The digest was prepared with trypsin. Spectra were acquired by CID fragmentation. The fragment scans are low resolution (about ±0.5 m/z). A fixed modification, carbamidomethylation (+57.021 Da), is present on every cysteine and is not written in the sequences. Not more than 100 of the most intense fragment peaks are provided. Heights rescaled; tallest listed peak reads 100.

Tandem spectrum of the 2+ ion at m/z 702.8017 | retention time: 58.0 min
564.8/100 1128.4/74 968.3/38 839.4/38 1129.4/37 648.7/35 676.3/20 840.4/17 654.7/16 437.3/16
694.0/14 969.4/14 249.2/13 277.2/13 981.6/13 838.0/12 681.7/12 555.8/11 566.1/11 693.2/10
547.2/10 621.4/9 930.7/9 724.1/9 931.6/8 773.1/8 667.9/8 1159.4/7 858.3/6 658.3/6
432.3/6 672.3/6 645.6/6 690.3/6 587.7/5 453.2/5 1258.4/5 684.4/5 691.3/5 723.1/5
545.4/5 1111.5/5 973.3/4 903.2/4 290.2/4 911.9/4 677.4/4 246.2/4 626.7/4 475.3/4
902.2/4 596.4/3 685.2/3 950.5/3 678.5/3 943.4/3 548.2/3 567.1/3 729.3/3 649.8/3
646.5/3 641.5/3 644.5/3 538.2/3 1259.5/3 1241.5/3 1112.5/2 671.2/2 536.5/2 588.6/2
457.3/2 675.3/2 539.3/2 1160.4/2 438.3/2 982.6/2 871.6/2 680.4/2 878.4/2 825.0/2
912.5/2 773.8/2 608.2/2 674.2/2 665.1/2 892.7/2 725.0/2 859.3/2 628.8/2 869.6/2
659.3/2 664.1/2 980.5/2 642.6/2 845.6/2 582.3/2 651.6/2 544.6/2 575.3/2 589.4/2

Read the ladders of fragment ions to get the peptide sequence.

The precursor, m/z 702.8017 with charge state 2+, has neutral mass 1403.589 Da.

y ladder as read from the C-terminus, with water plus a proton (19.018) as the base:
y2 246.2: +227.2 = possibly A + R, or K/Q + V, or L/I + N
y 432.3: +186.1 = possibly W, or A + D, or E + G, or S + V
y 547.2: +114.9 = D
y 676.3: +129.1 = E
y 839.4: +163.1 = Y
y 968.3: +128.9 = E
y 1128.4: +160.1 = C(+57.02)
y 1241.5: +113.1 = L/I
MH+ exceeds the last y ion by 163.1, corresponding to Y

The b-ion series, read from the N-terminus, with a start of 1.007 (one proton):
b2 277.2: +276.2 = possibly E + F, or E + M(+15.99), or L/I + Y
b3 437.3: +160.1 = C(+57.02)
b4 566.1: +128.8 = E
b5 729.3: +163.2 = Y
b6 858.3: +129.0 = E
b7 973.3: +115.0 = D
b 1159.4: +186.1 = possibly W, or A + D, or E + G, or S + V
b 1258.4: +99.0 = V
From the final b ion to the whole peptide (MH+ minus water): 128.2 = K/Q

These singly charged ions give only part of the sequence: YLCEYED(186.1 Da)V(K/Q). L = Leu or Ile.

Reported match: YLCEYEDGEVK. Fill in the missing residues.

- GE: calculated 186.064, observed 186.1
Total: 1403.591 Da calculated, 1403.589 Da from the precursor.

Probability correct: 0.99
Explained peaks: y9(2+) = 564.8; y9 = 1128.4; y8 = 968.3; y7 = 839.4; y9+i = 1129.4; y6 = 676.3; b3 = 437.3; precursor-H2O(2+) = 694.0; y8+i = 969.4; a2 = 249.2; b2 = 277.2; y9-H2O(2+) = 555.8; b4 = 566.1; y5 = 547.2; y10(2+) = 621.4; b9 = 1159.4; b6 = 858.3; y6-H2O = 658.3; y4 = 432.3; b10 = 1258.4; y9-NH3 = 1111.5; b7 = 973.3; y6+i = 677.4; y2 = 246.2; y8-H2O = 950.5; b4+i = 567.1; b5 = 729.3; a4 = 538.2; b10+i = 1259.5; y10 = 1241.5; y9-NH3+i = 1112.5; b9+i = 1160.4; b3+i = 438.3; b6+i = 859.3